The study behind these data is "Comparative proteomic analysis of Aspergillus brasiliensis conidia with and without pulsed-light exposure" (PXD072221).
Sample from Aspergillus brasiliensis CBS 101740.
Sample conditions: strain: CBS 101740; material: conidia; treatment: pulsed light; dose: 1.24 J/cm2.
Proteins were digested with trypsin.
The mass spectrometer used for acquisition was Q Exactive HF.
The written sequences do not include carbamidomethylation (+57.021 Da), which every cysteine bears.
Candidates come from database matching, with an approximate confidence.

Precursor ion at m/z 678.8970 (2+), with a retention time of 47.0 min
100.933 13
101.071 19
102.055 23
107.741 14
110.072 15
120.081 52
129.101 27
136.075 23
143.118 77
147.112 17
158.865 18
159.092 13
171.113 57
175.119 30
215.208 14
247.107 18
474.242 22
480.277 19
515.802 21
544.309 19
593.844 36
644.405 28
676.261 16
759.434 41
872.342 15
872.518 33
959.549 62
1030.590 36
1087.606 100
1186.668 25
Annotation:
mz,ion
175.119,y1 +R
644.405,y5
759.434,y6 +D
872.518,y7 +L
959.549,y8 +S
480.277,y8 2+
1030.590,y9 +A
515.802,y9 2+
1087.606,y10 +G
544.309,y10 2+
1186.668,y11 +V
593.844,y11 2+
171.113,b2 +GI
143.118,a2
102.055,imm E
Candidate: GIVGASLDVIKER
Probability correct: 0.99
Modified residues: none
Formula: C59H105N17O19
Monoisotopic mass: 1355.7773 Da
Error: +1.6 ppm
Matched intensity: 67%
Bonds covered: 8 of 12
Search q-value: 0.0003
Observed mass: 1355.779 Da